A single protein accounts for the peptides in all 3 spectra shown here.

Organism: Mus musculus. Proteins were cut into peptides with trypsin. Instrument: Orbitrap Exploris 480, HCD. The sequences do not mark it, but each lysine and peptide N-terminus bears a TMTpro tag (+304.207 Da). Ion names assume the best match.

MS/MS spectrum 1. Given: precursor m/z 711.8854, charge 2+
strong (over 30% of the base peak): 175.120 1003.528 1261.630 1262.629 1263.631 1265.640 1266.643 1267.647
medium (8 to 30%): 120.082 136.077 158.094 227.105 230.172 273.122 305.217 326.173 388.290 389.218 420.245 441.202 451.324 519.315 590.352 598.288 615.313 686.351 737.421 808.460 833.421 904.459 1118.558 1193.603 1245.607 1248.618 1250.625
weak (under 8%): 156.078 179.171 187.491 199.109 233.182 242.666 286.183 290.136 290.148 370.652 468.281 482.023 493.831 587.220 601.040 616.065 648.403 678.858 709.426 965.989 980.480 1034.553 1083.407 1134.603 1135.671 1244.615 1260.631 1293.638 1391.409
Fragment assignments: y1 175.120, y2 290.148, y3 389.218, y5 615.313, y6 686.351, y7 833.421, y8 904.459, y9 1003.528, b1 420.245, b2 519.315, b3 590.352, b4 737.421, b5 808.460, b7 1034.553, y1-NH3 158.094, y2-NH3 273.122, y5-NH3 598.288, a4 709.426, PE-CO internal 199.109, PE internal 227.105, PEV internal 326.173, PEVD internal 441.202, imm F 120.082, whole tag 305.217
Peptide candidates:
1. DVAFAPEVDR	confident

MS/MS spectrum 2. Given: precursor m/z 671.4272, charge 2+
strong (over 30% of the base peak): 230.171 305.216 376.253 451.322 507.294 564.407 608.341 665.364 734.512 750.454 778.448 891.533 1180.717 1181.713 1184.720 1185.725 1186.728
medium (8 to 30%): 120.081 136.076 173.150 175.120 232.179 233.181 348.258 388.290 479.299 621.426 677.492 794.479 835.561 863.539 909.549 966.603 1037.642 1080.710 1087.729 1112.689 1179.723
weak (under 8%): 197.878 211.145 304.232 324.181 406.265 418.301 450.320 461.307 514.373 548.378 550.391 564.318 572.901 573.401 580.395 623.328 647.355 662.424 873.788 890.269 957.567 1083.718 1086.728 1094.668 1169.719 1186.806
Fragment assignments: y1 451.322, y2 564.407, y3 677.492, y4 734.512, y5 835.561, y6 966.603, b1 376.253, b2 507.294, b3 608.341, b4 665.364, b5 778.448, b6 891.533, b4-H2O 647.355, a1 348.258, a2 479.299, a5 750.454, a6 863.539, parent-H2O^2 662.424, whole tag 305.216
Peptide candidates:
1. AMTGLIK	confident

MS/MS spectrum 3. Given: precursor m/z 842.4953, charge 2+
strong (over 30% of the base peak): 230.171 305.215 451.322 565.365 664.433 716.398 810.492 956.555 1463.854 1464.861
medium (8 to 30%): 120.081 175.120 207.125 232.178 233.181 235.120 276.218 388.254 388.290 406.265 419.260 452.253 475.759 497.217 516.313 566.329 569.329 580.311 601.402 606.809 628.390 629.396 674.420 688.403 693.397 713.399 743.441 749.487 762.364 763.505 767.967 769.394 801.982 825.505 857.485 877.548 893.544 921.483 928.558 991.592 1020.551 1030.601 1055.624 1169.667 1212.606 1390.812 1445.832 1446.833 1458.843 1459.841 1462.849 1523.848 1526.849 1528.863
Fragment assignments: y1 451.322, y2 565.365, y3 664.433, y4 763.505, y5 877.548, y6 991.592, b1 452.253, b2 580.311, b3 693.397, b5 921.483, b6 1020.551, b2-CH4SO 516.313, b3-CH4SO 629.396, b4-CH4SO 743.441, b5-CH4SO 857.485, b6-CH4SO 956.555, b7-CH4SO 1055.624, b8-CH4SO 1169.667, parent-CH4SO^2 810.492, whole tag 305.215
Peptide candidates:
1. M(ox)QLNNVVNK	confident

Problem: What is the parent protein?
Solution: Nesprin-1 (Syne1, Q6ZWR6).